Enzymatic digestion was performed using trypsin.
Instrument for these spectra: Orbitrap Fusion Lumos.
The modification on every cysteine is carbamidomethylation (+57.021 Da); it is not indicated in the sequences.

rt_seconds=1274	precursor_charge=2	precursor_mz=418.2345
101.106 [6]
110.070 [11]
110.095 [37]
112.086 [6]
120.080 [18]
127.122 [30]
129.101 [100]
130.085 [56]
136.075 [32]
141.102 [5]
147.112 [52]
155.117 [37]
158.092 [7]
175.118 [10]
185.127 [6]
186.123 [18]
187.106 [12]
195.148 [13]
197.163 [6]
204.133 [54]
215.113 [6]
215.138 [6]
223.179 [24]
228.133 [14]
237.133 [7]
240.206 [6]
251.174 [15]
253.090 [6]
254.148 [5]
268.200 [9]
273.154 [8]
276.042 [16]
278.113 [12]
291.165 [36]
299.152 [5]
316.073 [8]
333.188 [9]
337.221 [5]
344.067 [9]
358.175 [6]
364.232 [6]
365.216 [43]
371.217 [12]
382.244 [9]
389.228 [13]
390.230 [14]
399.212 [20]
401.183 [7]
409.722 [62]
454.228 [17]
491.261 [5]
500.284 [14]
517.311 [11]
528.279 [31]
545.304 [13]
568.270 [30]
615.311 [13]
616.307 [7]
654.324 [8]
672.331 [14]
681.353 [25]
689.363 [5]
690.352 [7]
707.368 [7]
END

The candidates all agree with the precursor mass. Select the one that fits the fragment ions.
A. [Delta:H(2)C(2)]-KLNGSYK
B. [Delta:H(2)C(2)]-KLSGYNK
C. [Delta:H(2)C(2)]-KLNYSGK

C

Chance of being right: 0.90
Peaks accounted for: 101.106 imm K | 127.122 a1 | 129.101 y1-H2O | 130.085 y1-NH3 | 136.075 imm Y | 147.112 y1 | 155.117 b1 | 186.123 y2-H2O | 187.106 y2-NH3 | 204.133 y2 | 228.133 internal LN | 240.206 a2 | 251.174 b2-NH3 | 268.200 b2 | 273.154 b4++ | 278.113 internal NY | 291.165 y3 | 364.232 b3-H2O | 365.216 b3-NH3 | 382.244 b3 | 409.722 p-NH3++ | 454.228 y4 | 517.311 a4 | 528.279 b4-NH3 | 545.304 b4 | 568.270 y5 | 615.311 b5-NH3 | 672.331 b6-NH3 | 681.353 y6 | 689.363 b6